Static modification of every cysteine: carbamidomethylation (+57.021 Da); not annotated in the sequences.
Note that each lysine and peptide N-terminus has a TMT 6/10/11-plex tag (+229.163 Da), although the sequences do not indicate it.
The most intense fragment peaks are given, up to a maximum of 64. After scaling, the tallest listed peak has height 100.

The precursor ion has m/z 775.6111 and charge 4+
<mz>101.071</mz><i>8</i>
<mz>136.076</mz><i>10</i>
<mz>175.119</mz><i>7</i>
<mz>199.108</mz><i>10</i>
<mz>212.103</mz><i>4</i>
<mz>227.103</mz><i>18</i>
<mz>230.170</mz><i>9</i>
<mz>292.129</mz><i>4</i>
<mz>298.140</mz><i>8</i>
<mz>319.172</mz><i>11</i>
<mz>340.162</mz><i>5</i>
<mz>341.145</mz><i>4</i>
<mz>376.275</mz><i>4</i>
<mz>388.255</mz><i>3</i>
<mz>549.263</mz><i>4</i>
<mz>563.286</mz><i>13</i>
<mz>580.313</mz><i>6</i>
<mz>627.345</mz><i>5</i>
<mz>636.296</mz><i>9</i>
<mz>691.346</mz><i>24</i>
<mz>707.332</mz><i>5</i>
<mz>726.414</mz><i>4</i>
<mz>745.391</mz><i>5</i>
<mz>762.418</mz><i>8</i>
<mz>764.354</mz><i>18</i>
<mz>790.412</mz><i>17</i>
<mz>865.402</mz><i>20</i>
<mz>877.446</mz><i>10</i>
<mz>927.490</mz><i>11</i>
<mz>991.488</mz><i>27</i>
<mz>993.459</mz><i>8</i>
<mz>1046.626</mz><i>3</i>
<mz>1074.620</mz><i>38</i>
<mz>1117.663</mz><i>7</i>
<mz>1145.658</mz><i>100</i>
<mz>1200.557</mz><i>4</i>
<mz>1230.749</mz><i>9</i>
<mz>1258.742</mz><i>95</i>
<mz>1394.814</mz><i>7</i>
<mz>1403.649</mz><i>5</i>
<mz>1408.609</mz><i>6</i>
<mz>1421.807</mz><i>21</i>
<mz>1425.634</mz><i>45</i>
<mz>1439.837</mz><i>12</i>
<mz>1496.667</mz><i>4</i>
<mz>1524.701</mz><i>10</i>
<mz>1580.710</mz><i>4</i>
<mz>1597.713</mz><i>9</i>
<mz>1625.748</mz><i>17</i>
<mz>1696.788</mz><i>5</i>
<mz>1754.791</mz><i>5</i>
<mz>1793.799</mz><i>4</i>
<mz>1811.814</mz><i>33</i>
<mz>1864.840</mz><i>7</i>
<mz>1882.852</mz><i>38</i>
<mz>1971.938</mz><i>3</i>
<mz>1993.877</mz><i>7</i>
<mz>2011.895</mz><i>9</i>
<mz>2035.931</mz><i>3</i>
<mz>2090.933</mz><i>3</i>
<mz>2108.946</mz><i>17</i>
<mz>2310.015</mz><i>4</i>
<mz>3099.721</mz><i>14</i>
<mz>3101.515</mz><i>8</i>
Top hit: WM[Oxidation]QVSNPEAGETVPGGQAQTGASTESGR, carrying a sodium ion in place of a proton (+21.982 Da) at an undetermined site
Estimated probability: 0.65
Alternative assignments: W[Oxidation]MQVSNPEAGETVPGGQAQTGASTESGR and a sodium ion in place of a proton (+21.982 Da), position not fixed by the fragments (confidence 0.25)
From protein: Cornulin (CRNN, Q9UBG3)
Neutral mass: 3098.415 Da
Peak labels (best match): Imm-Q (101.071), y1 (175.119), int PGG (212.103), whole tag (230.170), int PEA (298.140), y3 (319.172), int PGGQ (340.162), int NPE (341.145), a1 (388.255), y5 (549.263), b2 (563.286), b3-CH4SO (627.345), y6 (636.296), b3 (691.346), y7 (707.332), b4-CH4SO (726.414), a4 (762.418), y8 (764.354), b4 (790.412), y9 (865.402), b5 (877.446), b6-CH4SO (927.490), b6 (991.488), y10 (993.459), b8-NH3 (1200.557), y15 (1403.649), b11 (1496.667), b12 (1597.713), b13 (1696.788), y18 (1754.791), y19 (1811.814), y20-H2O (1864.840), y20 (1882.852), b17-CH4SO (1971.938), y21-H2O (1993.877), y21 (2011.895), b17 (2035.931), y22-H2O (2090.933), y22 (2108.946), y24 (2310.015)

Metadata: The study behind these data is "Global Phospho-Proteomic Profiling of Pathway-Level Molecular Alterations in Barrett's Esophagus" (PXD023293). The analysed material came from Homo sapiens. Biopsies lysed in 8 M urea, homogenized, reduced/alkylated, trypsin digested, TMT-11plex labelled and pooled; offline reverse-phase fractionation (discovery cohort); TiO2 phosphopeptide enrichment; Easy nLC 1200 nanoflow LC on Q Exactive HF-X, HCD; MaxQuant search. Recorded for this sample: material: esophageal biopsy; multiplexed: Barrett's esophagus, paired adjacent normal and non-Barrett's control biopsies. Peptides were produced with trypsin as the protease. For these measurements the instrument was Q Exactive HF-X. Fragments with a clear isotope pattern were recalculated as singly charged ions.